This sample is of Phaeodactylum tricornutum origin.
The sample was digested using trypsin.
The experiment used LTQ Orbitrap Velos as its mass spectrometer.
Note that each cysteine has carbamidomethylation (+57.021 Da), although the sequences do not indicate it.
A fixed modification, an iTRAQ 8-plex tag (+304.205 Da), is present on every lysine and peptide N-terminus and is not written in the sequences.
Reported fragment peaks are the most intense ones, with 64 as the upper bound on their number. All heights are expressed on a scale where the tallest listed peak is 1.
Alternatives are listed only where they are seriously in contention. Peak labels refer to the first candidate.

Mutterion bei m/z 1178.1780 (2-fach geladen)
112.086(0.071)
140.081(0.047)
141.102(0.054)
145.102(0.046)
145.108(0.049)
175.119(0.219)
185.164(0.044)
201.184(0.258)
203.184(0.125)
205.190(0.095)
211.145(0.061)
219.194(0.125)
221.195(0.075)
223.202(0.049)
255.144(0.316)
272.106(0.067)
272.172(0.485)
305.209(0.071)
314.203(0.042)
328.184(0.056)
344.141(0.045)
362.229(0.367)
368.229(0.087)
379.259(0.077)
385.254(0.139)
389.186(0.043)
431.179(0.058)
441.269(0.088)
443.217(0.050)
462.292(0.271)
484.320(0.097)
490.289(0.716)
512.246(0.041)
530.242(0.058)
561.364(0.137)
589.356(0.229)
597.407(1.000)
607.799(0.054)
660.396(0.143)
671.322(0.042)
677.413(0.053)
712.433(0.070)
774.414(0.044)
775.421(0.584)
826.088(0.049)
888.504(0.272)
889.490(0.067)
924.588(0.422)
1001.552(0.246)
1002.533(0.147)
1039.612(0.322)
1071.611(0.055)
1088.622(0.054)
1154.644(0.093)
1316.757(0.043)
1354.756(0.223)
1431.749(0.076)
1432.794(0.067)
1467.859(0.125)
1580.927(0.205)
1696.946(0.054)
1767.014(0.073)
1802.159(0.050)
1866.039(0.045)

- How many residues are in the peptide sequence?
  The peptide has 19 residues.

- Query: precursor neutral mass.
  First m/z − 1.00728, then × 2: 2354.341 Da.

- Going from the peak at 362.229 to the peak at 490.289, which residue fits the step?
  Here the gap is 128.060, a match for glutamine (Q) with its residue mass of 128.059.

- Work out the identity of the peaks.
  112.086 (Imm-R-NH3); 175.119 (y1); 211.145 (IP internal); 255.144 (y2-NH3); 272.172 (y2); 305.209 (cleaved tag); 328.184 (DVI internal); 362.229 (b1); 368.229 (y3-NH3); 385.254 (y3); 431.179 (SLDD internal); 441.269 (VIDL internal); 462.292 (a2); 484.320 (y4); 490.289 (b2); 561.364 (a3); 589.356 (b3); 597.407 (y5); 660.396 (b4); 712.433 (y6); 775.421 (b5); 888.504 (b6); 924.588 (y8); 1039.612 (y9); 1071.611 (b8-NH3); 1088.622 (b8); 1154.644 (y10); 1316.757 (b10); 1354.756 (y12); 1431.749 (b11); 1467.859 (y13); 1580.927 (y14); 1767.014 (y16); 1866.039 (y17)

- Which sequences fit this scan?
  GQVADLLSLDDVIDLVIPR (confidence 0.99)

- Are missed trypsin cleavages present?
  No missed cleavages.

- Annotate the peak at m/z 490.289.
  For m/z 490.289, the assignment is b2: the first 2 residues (GQ), charge 1+.

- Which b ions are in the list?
  b1, b2, b3, b4, b5, b6, b8, b10 and b11.

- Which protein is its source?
  Uncharacterized protein (PHATRDRAFT_18027, B7FRT7), residues 482 to 500.